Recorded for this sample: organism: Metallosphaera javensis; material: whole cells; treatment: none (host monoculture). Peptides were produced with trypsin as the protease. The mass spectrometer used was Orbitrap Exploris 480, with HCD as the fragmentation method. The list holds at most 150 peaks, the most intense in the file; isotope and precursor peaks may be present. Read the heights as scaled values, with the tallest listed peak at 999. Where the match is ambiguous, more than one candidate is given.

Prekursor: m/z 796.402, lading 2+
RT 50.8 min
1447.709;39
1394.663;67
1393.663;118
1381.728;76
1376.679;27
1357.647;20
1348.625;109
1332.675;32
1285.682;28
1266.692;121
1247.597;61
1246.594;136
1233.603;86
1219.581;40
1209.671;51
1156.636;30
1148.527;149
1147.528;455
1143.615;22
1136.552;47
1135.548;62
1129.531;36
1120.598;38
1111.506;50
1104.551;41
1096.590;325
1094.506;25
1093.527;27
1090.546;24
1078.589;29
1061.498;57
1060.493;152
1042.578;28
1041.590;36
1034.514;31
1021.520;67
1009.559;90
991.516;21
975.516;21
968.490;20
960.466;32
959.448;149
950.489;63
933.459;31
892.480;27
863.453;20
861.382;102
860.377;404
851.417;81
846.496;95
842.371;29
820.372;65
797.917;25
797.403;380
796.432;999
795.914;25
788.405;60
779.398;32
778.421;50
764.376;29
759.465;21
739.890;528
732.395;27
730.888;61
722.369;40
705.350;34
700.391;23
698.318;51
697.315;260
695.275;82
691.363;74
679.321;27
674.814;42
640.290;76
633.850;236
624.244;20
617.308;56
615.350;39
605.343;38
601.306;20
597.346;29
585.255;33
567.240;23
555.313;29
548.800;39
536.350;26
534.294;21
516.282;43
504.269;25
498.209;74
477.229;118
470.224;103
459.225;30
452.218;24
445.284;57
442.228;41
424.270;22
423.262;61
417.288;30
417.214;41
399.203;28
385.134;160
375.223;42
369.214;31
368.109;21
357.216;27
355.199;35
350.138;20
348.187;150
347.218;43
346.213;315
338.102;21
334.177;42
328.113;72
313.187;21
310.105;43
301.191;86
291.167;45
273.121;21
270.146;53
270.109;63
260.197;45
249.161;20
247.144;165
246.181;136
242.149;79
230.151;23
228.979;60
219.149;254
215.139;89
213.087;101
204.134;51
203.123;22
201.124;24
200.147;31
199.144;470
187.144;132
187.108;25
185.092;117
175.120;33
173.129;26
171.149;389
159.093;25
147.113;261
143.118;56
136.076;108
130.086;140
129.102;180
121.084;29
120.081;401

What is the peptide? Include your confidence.
VVFVSTVYGYEGSGK
ID confidence: near certain, 99%

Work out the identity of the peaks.
147.113 y1
204.134 y2
291.167 y3
348.187 y4
477.229 y5
640.290 y6
697.315 y7
860.377 y8
959.448 y9
1060.493 y10
1147.528 y11
1246.594 y12
1393.663 y13
199.144 b2
346.213 b3
445.284 b4
129.102 y1-H2O
130.086 y1-NH3
187.108 y2-NH3
842.371 y8-H2O
615.350 b6-H2O
171.149 a2
417.288 a4
173.129 TV-CO internal
201.124 TV internal
219.149 VF-CO internal
247.144 VF internal
334.177 FVS internal
120.081 imm F
136.076 imm Y
121.084 imm F 13C
200.147 b2 13C
347.218 b3 13C
698.318 y7 13C
861.382 y8 13C
1061.498 y10 13C
1148.527 y11 13C
1247.597 y12 13C
1394.663 y13 13C

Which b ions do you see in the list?
b2, b3 and b4.